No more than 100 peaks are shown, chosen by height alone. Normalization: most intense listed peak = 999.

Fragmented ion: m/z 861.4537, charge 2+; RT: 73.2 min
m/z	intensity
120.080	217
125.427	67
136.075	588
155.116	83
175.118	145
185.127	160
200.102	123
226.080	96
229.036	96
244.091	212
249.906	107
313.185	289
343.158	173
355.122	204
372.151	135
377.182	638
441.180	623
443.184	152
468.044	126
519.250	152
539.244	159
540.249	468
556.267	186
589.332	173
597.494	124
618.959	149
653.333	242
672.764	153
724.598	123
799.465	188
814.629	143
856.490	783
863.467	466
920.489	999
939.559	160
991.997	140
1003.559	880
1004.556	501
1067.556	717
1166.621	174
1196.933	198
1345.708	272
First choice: IAQNEVFGPILVM[Oxidation]M[Oxidation]K, probability 0.99
Formula: C77H128N18O22S2; Calculated monoisotopic mass: 1720.8892 Da; Error: +2.1 ppm; Explained intensity: 77%; Bond coverage: 9 of 14; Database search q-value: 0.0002; Protein match: Putative aldehyde dehydrogenase-like protein YHR039C (MSC7, P38694); Taxon: Saccharomyces cerevisiae; Neutral mass: 1720.893 Da; Residues the ladder does not order: I1-A2, N4-E5, P9-I10, M13-K15
Peak labels: 120.080: F immonium, 185.127: b2, 200.102: AQ internal, 226.080: NE-H2O internal, 244.091: NE internal, 313.185: b3, 343.158: NEV internal, 372.151: QNE internal, 377.182: y3-CH4SO, 441.180: y3, 443.184: AQNE internal, 539.244: b5-NH3, 540.249: y4, 556.267: b5, 589.332: y5-CH4SO, 653.333: y5, 799.465: y7-CH4SO, 856.490: y8-CH4SO, 863.467: y7, 920.489: y8, 1003.559: y9-CH4SO, 1004.556: y9-CH4SO iso1, 1067.556: y9, 1166.621: y10, 1345.708: y12-CH4SO

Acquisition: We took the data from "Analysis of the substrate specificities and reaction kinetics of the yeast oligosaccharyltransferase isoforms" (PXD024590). Source organism: Saccharomyces cerevisiae. Sample details: strain: BY4742 derivative; material: purified oligosaccharyltransferase complex; genotype: OST3 complex only (ost6 deletion, OST3 overexpression, OST4-1D4 tag); extract: tryptic peptides, EndoH deglycosylated. Protease for the digest: trypsin. The instrument in this experiment was Q Exactive; ions were fragmented by HCD.